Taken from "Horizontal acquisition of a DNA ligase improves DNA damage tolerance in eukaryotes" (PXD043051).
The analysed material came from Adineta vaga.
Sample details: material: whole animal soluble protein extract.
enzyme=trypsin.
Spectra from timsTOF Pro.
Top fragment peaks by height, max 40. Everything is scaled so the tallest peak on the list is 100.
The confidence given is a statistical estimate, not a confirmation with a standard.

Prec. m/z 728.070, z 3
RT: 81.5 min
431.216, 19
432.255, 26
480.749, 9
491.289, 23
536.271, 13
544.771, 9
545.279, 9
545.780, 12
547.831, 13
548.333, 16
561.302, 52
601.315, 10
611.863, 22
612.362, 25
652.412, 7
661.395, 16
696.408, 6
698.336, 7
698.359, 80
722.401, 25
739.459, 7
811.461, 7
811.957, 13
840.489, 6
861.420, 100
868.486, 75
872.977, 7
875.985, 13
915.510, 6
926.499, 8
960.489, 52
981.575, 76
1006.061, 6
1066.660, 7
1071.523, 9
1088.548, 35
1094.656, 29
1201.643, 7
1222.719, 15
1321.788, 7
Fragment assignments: y4+ at 432.26; y5+ at 561.30; y6+ at 698.36; y7+ at 861.42; y7++ at 431.22; y8+ at 960.49; y8++ at 480.75; y9+ at 1088.55; y9++ at 544.77; y10+ at 1201.64; y10++ at 601.32; b6+ at 652.41; b7+ at 739.46; b8+ at 868.49; b9+ at 981.58; b9++ at 491.29; b10+ at 1094.66; b10++ at 547.83; b11+ at 1222.72; b11++ at 611.86; b12+ at 1321.79; b12++ at 661.40; b14++ at 811.46; b15++ at 875.99; b16++ at 926.50; y9-NH3+ at 1071.52; y9-NH3++ at 536.27; a8+ at 840.49; a10+ at 1066.66; p-NH3+++ at 722.40; b10++ isotope at 548.33; b11++ isotope at 612.36
Peptide: ATLRPLSELIQVYHETVGR
Estimated confidence: very high
Modified residues: none | Matched intensity: 93% | Bonds covered: 11 of 18 | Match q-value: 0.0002 | Observed mass: 2181.188 Da | Cleavage: one end was not made by the enzyme | Order not shown by the fragments: A1-L6, V17-R19